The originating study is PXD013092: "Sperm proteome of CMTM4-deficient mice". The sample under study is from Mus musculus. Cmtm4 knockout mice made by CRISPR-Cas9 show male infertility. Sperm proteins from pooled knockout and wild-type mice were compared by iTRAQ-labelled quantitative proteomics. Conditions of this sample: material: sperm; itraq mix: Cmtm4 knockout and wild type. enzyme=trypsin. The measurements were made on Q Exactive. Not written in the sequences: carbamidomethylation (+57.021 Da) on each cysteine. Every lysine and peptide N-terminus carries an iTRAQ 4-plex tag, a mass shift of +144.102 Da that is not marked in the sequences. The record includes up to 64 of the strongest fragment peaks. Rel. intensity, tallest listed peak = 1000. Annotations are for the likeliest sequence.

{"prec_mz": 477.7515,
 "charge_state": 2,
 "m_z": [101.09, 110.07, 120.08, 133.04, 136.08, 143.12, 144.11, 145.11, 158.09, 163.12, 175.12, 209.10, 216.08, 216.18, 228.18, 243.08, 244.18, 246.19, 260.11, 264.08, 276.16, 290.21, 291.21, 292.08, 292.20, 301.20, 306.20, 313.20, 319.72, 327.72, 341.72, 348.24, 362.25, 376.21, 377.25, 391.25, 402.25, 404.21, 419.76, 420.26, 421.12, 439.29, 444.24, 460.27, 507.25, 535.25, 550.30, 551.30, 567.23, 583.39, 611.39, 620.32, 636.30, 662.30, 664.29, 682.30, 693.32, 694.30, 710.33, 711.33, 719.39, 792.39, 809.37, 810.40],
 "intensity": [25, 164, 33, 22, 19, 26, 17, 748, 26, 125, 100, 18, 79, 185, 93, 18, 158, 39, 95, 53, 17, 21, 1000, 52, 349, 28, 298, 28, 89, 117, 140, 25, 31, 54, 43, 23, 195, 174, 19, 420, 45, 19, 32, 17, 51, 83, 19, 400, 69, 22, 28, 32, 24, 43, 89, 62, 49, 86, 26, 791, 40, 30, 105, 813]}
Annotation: 133.04 (imm C(cam)), 136.08 (imm Y), 145.11 (cleaved tag), 158.09 (y1-NH3), 175.12 (y1), 216.18 (a1), 244.18 (b1), 376.21 (a2), 404.21 (b2), 551.30 (y5), 694.30 (y6-NH3), 711.33 (y6)
Plausible peptides:
  VCYAAAR - 80%
Neutral mass: 953.488 Da